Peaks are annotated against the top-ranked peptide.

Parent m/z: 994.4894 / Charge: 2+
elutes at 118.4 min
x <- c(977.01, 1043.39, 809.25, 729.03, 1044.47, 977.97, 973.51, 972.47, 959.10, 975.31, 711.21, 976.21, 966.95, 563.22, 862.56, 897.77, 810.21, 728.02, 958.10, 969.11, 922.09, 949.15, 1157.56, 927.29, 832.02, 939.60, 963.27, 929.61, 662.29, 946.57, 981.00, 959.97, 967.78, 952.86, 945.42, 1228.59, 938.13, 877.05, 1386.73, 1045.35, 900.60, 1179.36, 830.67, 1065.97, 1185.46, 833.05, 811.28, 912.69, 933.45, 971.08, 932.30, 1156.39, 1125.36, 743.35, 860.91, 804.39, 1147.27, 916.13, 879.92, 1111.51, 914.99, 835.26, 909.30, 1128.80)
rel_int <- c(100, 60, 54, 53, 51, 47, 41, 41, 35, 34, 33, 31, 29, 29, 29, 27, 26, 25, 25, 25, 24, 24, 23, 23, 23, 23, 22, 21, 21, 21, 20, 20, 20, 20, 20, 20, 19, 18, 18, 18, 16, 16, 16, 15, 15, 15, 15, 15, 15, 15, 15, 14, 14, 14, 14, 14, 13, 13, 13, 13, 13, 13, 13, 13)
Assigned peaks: 563.22 (y4+), 662.29 (y5+), 809.25 (y6+), 810.21 (y6+ isotope), 832.02 (b9+), 833.05 (b9+ isotope), 879.92 (y15++), 927.29 (b10-H2O+), 945.42 (b10+), 972.47 (y7+), 1043.39 (y8+), 1156.39 (y9+), 1179.36 (b12+)
Sequence: SAATDEADALAYFVQLFR
Confidence: 90%
PTMs: none; Matched intensity: 23%; Bond coverage: 7 of 17; Observed mass: 1986.964 Da; Order not shown by the fragments: S1-A3, T4-A9, Q15-R18

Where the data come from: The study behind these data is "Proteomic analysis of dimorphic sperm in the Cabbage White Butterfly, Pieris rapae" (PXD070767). The sample material stems from Pieris rapae rapae. Sample details: health: wild-caught adult male. Cleaved with trypsin. MS instrument: Orbitrap Fusion Lumos | fragmentation: CID. MS2 resolution: low (0.5 m/z tolerance).